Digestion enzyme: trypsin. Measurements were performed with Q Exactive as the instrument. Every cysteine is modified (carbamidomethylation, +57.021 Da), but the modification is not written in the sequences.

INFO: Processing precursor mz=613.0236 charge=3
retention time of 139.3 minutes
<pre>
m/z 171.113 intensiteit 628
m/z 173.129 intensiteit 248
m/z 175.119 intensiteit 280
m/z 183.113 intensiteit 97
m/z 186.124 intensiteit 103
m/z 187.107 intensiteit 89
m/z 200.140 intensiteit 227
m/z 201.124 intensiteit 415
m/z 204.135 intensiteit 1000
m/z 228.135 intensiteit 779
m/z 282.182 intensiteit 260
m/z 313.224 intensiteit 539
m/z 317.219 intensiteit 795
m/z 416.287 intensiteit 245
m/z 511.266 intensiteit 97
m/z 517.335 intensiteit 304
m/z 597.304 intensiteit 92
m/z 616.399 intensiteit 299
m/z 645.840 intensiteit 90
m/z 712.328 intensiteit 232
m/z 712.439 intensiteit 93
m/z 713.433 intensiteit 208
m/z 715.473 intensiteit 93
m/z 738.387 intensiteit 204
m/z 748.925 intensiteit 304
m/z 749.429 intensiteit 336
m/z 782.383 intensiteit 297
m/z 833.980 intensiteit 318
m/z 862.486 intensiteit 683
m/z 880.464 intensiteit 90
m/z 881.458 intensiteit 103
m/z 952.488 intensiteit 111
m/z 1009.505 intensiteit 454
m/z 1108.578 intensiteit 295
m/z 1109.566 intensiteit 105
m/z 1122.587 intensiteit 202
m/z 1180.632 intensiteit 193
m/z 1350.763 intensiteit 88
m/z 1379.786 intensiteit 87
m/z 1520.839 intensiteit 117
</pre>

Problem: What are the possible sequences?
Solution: IGGIAARPDAAEVVTVLGK
Probability correct: 0.99

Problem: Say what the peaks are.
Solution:
m/z 204.135: y2+ +GK
m/z 317.219: y3+ +L
m/z 416.287: y4+ +V
m/z 517.335: y5+ +T
m/z 616.399: y6+ +V
m/z 715.473: y7+ +V
m/z 748.925: y15++
m/z 833.980: y17++ +GI
m/z 862.486: y18++ +G
m/z 171.113: b2+ +IG
m/z 228.135: b3+ +G
m/z 1122.587: b12+
m/z 1520.839: b16+
m/z 186.124: y2-H2O+
m/z 187.107: y2-NH3+
m/z 200.140: a3+
m/z 173.129: internal VT-CO
m/z 183.113: internal VT-H2O
m/z 201.124: internal VT
m/z 749.429: y15++ isotope

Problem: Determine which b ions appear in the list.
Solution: b2, b3, b12 and b16.

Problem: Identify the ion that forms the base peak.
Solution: That peak, m/z 204.135, is y2+: the last 2 residues (GK), charge 1+.

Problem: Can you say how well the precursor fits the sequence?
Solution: The computed m/z is 613.0229; the error is therefore +1.1 ppm.

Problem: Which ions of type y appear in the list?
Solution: y2, y3, y4, y5, y6, y7, y15, y17 and y18.